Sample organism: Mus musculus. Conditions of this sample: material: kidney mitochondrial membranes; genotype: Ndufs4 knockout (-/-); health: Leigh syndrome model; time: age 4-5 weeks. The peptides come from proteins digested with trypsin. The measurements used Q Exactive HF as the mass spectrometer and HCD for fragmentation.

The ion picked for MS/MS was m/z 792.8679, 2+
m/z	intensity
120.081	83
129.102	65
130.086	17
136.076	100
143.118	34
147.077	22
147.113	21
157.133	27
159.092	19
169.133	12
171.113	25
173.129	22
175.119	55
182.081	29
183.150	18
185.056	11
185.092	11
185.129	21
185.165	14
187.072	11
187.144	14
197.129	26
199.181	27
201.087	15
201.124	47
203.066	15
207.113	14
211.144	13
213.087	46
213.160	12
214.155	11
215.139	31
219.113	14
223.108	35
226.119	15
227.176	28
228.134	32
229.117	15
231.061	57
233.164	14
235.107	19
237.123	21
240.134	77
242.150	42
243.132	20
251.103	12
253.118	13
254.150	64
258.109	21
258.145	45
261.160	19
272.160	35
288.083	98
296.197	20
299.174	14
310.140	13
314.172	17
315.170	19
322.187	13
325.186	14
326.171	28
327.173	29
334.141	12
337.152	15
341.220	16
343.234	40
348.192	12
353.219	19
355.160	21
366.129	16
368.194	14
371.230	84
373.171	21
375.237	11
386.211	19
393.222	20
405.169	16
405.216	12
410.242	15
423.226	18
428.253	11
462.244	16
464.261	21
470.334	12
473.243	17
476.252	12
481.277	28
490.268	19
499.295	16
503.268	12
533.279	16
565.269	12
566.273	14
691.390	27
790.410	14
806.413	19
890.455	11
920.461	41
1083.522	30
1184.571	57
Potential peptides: {"DDGITYNDNLAAFR": "very strong"}
Mods: none
Monoisotopic mass: 1583.7216 Da
Cleavages seen: 11 of 13
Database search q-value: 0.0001
Protein: 2-Hydroxyacid oxidase 2 (Hao2, Q9NYQ2)
Location: 30-43
Protein's organism: Mus musculus
Measured neutral mass: 1583.721 Da
Peak annotations:
  175.119 y1
  322.187 y2
  393.222 y3
  464.261 y4
  691.390 y6
  806.413 y7
  920.461 y8
  1083.522 y9
  1184.571 y10
  231.061 b2
  288.083 b3
  203.066 a2
  254.150 internal-GIT-H2O
  272.160 internal-GIT
  299.174 internal-NLA
  120.081 F immonium
  136.076 Y immonium